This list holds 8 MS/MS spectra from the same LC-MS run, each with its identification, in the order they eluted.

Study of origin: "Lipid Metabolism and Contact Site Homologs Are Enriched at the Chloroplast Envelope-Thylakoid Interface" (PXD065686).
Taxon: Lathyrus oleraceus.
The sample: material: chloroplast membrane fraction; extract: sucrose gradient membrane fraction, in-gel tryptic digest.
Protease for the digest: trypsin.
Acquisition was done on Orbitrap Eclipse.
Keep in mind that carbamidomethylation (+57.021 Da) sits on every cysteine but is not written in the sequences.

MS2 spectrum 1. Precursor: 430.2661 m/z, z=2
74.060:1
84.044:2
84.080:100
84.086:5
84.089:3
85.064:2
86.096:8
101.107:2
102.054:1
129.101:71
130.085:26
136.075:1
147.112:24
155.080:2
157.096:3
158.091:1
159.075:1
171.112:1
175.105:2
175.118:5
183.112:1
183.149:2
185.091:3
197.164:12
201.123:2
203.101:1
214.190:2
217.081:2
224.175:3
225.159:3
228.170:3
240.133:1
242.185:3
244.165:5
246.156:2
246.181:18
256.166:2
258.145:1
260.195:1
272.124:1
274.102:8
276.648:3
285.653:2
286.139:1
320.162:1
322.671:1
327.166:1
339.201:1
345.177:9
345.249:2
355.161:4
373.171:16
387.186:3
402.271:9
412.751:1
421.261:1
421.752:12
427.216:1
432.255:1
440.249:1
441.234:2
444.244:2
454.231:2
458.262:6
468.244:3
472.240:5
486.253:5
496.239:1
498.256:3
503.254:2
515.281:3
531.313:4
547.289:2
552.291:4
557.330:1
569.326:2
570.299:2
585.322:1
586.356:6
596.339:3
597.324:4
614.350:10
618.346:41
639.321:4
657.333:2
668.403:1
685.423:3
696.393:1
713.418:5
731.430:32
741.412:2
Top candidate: KLSEGVVK (prob. 0.99)
Mods: none
Fragment matches: 84.080 (imm K-NH3), 129.101 (y1-H2O+), 618.346 (y6+), 731.430 (y7+), 130.085 (y1-NH3+), 147.112 (y1+), 246.181 (y2+), 373.171 (int(SEGV)), 421.752 (precursor-NH3++), 614.350 (b6+), 402.271 (y4+), 86.096 (imm L/I), 274.102 (int(SEG)), 586.356 (a6+), 458.262 (b4+), 713.418 (b7+), 531.313 (y5+), 597.324 (b6-NH3+), 228.170 (y2-H2O+), 685.423 (a7+), 498.256 (b5-NH3+), 387.186 (int(LSEG)), 225.159 (b2-NH3+), 242.185 (b2+), 224.175 (b2-H2O+), 515.281 (b5+), 596.339 (b6-H2O+), 84.044 (imm E-H2O), 441.234 (b4-NH3+), 101.107 (a1+), 345.249 (y3+), 214.190 (a2+), 256.166 (int(GVV)), 258.145 (b5++), 102.054 (imm E), 286.139 (int(EGV)), 440.249 (b4-H2O+), 421.261 (precursor-H2O++), 696.393 (b7-NH3+)

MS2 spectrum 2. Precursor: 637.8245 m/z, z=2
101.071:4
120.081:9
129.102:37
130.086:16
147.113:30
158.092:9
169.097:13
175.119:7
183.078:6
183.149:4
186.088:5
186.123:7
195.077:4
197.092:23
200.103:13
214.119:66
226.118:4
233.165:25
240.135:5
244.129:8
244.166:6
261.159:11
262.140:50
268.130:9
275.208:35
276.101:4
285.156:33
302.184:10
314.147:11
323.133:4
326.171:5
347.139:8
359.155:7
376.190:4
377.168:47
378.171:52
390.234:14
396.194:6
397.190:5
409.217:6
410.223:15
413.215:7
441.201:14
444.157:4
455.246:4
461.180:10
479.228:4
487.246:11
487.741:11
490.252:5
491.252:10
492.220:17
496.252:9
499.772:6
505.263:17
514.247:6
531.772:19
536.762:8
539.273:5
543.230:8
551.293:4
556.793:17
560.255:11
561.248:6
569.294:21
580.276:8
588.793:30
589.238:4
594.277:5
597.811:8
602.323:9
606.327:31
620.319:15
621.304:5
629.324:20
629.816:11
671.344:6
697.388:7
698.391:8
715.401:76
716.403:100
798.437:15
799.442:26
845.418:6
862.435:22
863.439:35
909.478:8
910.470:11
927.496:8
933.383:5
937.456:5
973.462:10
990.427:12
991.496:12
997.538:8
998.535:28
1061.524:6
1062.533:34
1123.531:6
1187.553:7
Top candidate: VNAQM[Oxidation]PLDDKK (prob. 0.99)
Mods: oxidation on M5; Protein's organism: Pisum sativum
Fragment matches: 715.401 (y6+), 214.119 (b2+), 129.102 (y1-H2O+), 275.208 (y2+), 285.156 (b3+), 147.113 (y1+), 197.092 (b2-NH3+), 862.435 (y7+), 569.294 (int(PLDDK)), 505.263 (y4+), 130.086 (y1-NH3+), 798.437 (y7-CH4SO+), 390.234 (y3+), 441.201 (int(PLDD)), 560.255 (b5+), 314.147 (int(NAQ)), 461.180 (int(NAQM[Oxidation])), 973.462 (y8-NH3+), 268.130 (b3-NH3+), 496.252 (b5-CH4SO+), 997.538 (y9-CH4SO+), 347.139 (int(AQM[Oxidation])), 359.155 (int(DDK)), 186.123 (a2+), 697.388 (y6-H2O+), 413.215 (b4+), 1061.524 (y9+), 326.171 (int(PLD)), 101.071 (imm Q)

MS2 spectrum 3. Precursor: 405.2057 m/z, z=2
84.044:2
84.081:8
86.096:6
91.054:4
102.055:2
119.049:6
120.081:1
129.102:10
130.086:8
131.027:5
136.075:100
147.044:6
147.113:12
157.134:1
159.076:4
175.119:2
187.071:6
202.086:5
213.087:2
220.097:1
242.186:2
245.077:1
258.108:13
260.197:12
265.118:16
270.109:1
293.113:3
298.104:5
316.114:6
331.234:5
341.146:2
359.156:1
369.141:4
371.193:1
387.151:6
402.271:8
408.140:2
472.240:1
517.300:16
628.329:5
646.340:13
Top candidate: YEDAALK (prob. 0.99)
Mods: none; Protein's organism: Pisum sativum
Fragment matches: 136.075 (imm Y), 265.118 (a2+), 517.300 (y5+), 258.108 (int(DAA)), 646.340 (y6+), 260.197 (y2+), 147.113 (y1+), 129.102 (y1-H2O+), 84.081 (imm K-NH3), 402.271 (y4+), 130.086 (y1-NH3+), 316.114 (int(EDA)), 387.151 (int(EDAA)), 187.071 (int(DA)), 86.096 (imm L/I), 331.234 (y3+), 298.104 (int(EDA-H2O)), 628.329 (y6-H2O+), 159.076 (int(DA-CO)), 293.113 (b2+), 84.044 (imm E-H2O), 102.055 (imm E), 408.140 (b3+), 242.186 (y2-H2O+), 245.077 (int(ED)), 371.193 (int(DAAL))

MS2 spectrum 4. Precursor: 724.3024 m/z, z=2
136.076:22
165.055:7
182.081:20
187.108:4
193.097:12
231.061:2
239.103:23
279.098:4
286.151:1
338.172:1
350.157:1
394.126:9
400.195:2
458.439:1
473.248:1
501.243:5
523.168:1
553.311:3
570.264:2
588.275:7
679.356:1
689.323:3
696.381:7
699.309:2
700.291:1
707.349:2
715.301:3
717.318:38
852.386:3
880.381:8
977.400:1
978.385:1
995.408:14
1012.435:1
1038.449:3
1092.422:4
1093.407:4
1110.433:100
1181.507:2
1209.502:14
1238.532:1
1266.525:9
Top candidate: RENTSEYDDVGY (prob. 0.99)
Mods: none; Protein's organism: Pisum sativum
Fragment matches: 1110.433 (b9+), 717.318 (b6+), 239.103 (y2+), 136.076 (imm Y), 182.081 (y1+), 995.408 (b8+), 1209.502 (b10+), 1266.525 (b11+), 394.126 (int(YDD)), 880.381 (b7+), 588.275 (b5+), 501.243 (b4+), 1093.407 (b9-NH3+), 279.098 (int(YD)), 1092.422 (b9-H2O+), 689.323 (a6+), 715.301 (precursor-H2O++), 852.386 (a7+), 231.061 (int(DD)), 699.309 (b6-H2O+), 570.264 (b5-H2O+), 1181.507 (a10+), 400.195 (b3+), 700.291 (b6-NH3+), 1238.532 (a11+), 338.172 (y3+), 286.151 (b2+), 977.400 (b8-H2O+), 978.385 (b8-NH3+), 473.248 (a4+), 350.157 (b6-H2O++), 523.168 (int(EYDD))

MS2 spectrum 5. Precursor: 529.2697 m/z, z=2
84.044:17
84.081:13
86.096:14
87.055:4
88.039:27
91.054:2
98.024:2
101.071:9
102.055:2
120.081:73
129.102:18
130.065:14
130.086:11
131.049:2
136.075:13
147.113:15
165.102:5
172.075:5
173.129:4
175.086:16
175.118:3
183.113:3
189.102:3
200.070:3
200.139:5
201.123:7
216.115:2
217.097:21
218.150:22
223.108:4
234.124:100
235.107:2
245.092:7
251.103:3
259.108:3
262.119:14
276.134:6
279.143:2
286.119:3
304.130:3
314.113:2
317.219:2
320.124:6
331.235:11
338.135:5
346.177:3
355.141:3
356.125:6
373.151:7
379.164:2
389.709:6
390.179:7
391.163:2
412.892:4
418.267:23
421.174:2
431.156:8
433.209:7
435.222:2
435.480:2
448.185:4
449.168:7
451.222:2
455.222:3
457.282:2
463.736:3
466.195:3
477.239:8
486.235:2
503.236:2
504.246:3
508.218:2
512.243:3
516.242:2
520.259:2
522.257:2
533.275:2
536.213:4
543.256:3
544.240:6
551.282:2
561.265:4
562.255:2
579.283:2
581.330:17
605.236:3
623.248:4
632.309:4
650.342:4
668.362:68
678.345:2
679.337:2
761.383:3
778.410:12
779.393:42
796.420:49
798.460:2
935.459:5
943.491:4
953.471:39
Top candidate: NFQSYSLAK (prob. 0.99)
Mods: none
Fragment matches: 234.124 (a2+), 120.081 (imm F), 668.362 (y6+), 796.420 (y7+), 779.393 (y7-NH3+), 418.267 (y4+), 218.150 (y2+), 129.102 (y1-H2O+), 581.330 (y5+), 84.044 (imm Q-NH3), 147.113 (y1+), 86.096 (imm L/I), 262.119 (b2+), 136.075 (imm Y), 84.081 (imm K-NH3), 778.410 (y7-H2O+), 331.235 (y3+), 130.086 (y1-NH3+), 101.071 (imm Q), 390.179 (b3+), 373.151 (b3-NH3+), 201.123 (y2-NH3+), 245.092 (b2-NH3+), 389.709 (y7-H2O++), 276.134 (int(FQ)), 320.124 (int(SYS-H2O)), 200.139 (y2-H2O+), 338.135 (int(SYS)), 87.055 (a1+), 623.248 (b5-NH3+), 223.108 (int(SY-CO)), 943.491 (y8+), 466.195 (int(QSYS)), 251.103 (int(SY)), 463.736 (y8-NH3++), 451.222 (int(SYSL)), 520.259 (precursor-H2O++), 435.222 (int(YSLA)), 379.164 (int(QSY))

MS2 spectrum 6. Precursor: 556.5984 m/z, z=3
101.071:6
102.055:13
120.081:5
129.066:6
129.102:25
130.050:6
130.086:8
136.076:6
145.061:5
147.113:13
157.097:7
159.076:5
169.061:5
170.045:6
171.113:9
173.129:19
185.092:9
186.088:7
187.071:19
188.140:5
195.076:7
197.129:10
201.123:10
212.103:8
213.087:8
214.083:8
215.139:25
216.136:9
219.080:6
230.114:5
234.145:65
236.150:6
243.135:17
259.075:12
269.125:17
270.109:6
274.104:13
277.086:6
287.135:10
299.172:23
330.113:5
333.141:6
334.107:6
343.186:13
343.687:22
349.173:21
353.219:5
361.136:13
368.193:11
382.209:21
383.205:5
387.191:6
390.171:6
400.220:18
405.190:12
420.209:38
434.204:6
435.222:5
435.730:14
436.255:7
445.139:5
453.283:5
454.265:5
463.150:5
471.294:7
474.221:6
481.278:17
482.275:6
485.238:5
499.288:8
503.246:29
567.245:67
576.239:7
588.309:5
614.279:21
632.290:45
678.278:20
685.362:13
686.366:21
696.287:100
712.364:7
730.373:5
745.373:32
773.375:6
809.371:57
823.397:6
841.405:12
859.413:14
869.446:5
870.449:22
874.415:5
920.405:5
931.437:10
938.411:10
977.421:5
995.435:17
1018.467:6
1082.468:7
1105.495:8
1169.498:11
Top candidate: LGQTVSSGELEM[Oxidation]ADSK (prob. 0.99)
Mods: oxidation on M12
Fragment matches: 696.287 (y6+), 567.245 (y5+), 234.145 (y2+), 809.371 (y7+), 632.290 (y6-CH4SO+), 420.209 (y4+), 745.373 (y7-CH4SO+), 503.246 (y5-CH4SO+), 129.102 (y1-H2O+), 215.139 (int(EL-CO)), 299.172 (b3+), 382.209 (b4-H2O+), 349.173 (y3+), 678.278 (y6-H2O+), 187.071 (int(GE)), 173.129 (int(TV-CO)), 400.220 (b4+), 995.435 (y9+), 269.125 (int(GQT-H2O)), 481.278 (b5-H2O+), 243.135 (int(EL)), 859.413 (b9+), 274.104 (int(SGE)), 102.055 (imm E), 147.113 (y1+), 361.136 (int(SSGE)), 259.075 (int(EM[Oxidation]-H2O)), 841.405 (b9-H2O+), 405.190 (y7++), 1169.498 (y11+), 931.437 (y9-CH4SO+), 287.135 (int(GQT)), 201.123 (int(TV)), 938.411 (y8+), 216.136 (y2-H2O+), 171.113 (b2+), 499.288 (b5+), 130.086 (y1-NH3+), 212.103 (int(QT-H2O)), 1105.495 (y11-CH4SO+), 712.364 (b8-H2O+), 186.088 (int(GQ)), 1082.468 (y10+), 471.294 (a5+), 277.086 (int(EM[Oxidation])), 101.071 (imm Q), 387.191 (int(SGEL)), 1018.467 (y10-CH4SO+), 219.080 (int(M[Oxidation]A)), 390.171 (int(LEM[Oxidation])), 334.107 (int(M[Oxidation]AD)), 159.076 (int(GE-CO)), 169.061 (int(GE-H2O)), 920.405 (y8-H2O+), 874.415 (y8-CH4SO+), 145.061 (int(SG)), 977.421 (y9-H2O+), 230.114 (int(QT)), 463.150 (int(EM[Oxidation]AD)), 730.373 (b8+)

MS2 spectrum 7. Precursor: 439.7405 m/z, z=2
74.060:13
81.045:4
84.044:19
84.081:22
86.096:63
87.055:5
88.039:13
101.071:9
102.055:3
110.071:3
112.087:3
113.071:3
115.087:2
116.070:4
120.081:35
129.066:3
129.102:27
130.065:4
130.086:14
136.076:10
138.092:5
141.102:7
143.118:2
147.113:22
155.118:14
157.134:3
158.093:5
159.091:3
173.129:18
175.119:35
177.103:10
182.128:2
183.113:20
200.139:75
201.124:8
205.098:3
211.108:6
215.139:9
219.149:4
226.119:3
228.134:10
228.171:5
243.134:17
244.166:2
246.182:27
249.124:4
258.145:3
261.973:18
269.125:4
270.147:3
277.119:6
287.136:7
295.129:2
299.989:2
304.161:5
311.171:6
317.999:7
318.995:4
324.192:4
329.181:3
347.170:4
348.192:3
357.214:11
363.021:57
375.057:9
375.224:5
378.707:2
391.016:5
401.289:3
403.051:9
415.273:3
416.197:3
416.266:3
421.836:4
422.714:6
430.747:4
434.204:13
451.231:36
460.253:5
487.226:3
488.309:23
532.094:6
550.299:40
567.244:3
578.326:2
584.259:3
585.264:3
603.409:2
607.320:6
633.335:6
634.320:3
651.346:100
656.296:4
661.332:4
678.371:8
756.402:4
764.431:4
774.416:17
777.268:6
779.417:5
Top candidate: NLTVFER (prob. 0.99)
Mods: none; Protein's organism: Pisum sativum
Fragment matches: 651.346 (y5+), 200.139 (a2+), 86.096 (imm L/I), 550.299 (y4+), 451.231 (y3+), 120.081 (imm F), 175.119 (y1+), 183.113 (int(TV-H2O)), 84.044 (imm E-H2O), 173.129 (int(TV-CO)), 434.204 (y3-NH3+), 74.060 (imm T), 228.134 (b2+), 215.139 (int(LT)), 201.124 (int(TV)), 287.136 (y2-NH3+), 211.108 (b2-NH3+), 311.171 (b3-H2O+), 277.119 (int(FE)), 633.335 (y5-H2O+), 87.055 (a1+), 304.161 (y2+), 158.093 (y1-NH3+), 764.431 (y6+), 249.124 (int(FE-CO)), 102.055 (imm E), 329.181 (b3+), 348.192 (int(TVF)), 112.087 (imm R-NH3), 634.320 (y5-NH3+)

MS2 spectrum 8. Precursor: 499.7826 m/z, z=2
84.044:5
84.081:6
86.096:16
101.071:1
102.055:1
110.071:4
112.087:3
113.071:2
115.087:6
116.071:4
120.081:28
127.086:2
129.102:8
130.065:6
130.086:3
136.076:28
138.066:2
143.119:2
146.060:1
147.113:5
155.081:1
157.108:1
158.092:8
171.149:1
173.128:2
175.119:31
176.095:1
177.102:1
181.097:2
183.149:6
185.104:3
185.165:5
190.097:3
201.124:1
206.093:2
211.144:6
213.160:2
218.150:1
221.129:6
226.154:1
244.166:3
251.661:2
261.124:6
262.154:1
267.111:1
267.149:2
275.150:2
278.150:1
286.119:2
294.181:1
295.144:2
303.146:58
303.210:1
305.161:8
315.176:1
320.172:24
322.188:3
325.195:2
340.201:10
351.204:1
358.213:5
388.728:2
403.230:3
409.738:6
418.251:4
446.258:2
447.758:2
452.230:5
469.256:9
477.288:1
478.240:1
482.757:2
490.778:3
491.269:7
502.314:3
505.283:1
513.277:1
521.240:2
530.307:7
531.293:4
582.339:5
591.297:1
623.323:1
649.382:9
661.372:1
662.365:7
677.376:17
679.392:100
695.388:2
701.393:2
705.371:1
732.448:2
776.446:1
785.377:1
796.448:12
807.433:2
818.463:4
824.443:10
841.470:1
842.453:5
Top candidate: YRPLFFR (prob. 0.99)
Mods: none; Protein's organism: Pisum sativum
Fragment matches: 679.392 (y5+), 303.146 (b2-NH3+), 175.119 (y1+), 120.081 (imm F), 136.076 (imm Y), 320.172 (b2+), 677.376 (b5+), 86.096 (imm L/I), 796.448 (a6+), 340.201 (y5++), 824.443 (b6+), 649.382 (a5+), 469.256 (y3+), 158.092 (y1-NH3+), 305.161 (y2-NH3+), 530.307 (b4+), 491.269 (precursor-NH3++), 662.365 (y5-NH3+), 409.738 (y6-NH3++), 183.149 (int(PL-CO)), 211.144 (int(PL)), 582.339 (y4+), 452.230 (y3-NH3+), 358.213 (int(PLF)), 418.251 (y6++), 818.463 (y6-NH3+), 112.087 (imm R-NH3), 322.188 (y2+), 502.314 (a4+), 490.778 (precursor-H2O++), 267.149 (int(FF-CO)), 295.144 (int(FF)), 513.277 (b4-NH3+), 157.108 (y1-H2O+), 505.283 (int(PLFF))